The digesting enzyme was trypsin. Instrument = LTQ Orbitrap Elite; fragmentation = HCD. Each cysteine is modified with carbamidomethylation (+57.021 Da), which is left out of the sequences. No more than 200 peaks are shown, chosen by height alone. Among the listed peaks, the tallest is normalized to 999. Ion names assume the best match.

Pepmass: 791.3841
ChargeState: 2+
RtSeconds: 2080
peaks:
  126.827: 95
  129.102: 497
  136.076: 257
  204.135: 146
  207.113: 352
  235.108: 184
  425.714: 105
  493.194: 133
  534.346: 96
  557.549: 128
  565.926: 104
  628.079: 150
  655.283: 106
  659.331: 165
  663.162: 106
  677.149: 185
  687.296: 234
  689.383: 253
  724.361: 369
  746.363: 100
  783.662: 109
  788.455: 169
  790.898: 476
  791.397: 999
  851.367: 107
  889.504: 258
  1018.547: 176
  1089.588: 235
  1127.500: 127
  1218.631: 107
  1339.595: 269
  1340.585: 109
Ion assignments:
  204.135 y_2
  689.383 y_7
  788.455 y_8
  889.504 y_9
  1018.547 y_10
  1089.588 y_11
  1218.631 y_12
  235.108 b_2
  493.194 b_4
  129.102 y_1-H2O
  207.113 a_2
  136.076 imm. Y
Top candidate: AYEEAETVTGVIN(deam)GK (prob. 90%)
Elemental formula: C68H108N16O27; Calculated monoisotopic mass: 1580.7570 Da; Precursor mass error: -2.1 ppm; Intensity explained: 40%; Cleavages seen: 8 of 14; Precursor neutral mass: 1580.754 Da; Order taken from the database: A1-Y2, T9-N13, G14-K15